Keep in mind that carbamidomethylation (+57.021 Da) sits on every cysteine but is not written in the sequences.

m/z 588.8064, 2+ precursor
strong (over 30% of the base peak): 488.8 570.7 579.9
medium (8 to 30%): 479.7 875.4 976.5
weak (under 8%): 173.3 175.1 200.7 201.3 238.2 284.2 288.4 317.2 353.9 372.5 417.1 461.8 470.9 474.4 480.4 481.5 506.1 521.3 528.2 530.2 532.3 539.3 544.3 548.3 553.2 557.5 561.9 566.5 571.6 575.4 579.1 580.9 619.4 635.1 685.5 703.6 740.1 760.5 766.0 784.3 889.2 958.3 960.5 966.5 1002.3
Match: VTTN(deam)GQTWLR
Match confidence: 99%
Matched intensity: 45%; Backbone bonds with an ion: 6 of 9; Observed mass: 1175.598 Da
Ions assigned:
mz,ion
579.9,p-18^2
488.8,y8^2
976.5,y8
479.7,y8-18^2
875.4,y7
539.3,y9^2
575.4,y4
760.5,y6
417.1,b4
557.5,y4-18
288.4,y2

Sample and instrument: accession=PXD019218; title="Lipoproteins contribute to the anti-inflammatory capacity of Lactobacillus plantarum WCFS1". The sample was taken from Lactiplantibacillus plantarum WCFS1. Conditions of this sample: strain: WCFS1; material: culture supernatant proteins; medium: chemically defined medium; extract: TCA precipitation, SDS-PAGE gel slices; genotype: wild type; fraction: gel slice 2. Digest: trypsin. The instrument in this experiment was LTQ Orbitrap; ions were fragmented by CID. Low-resolution MS/MS; allow 0.5 m/z on fragment masses.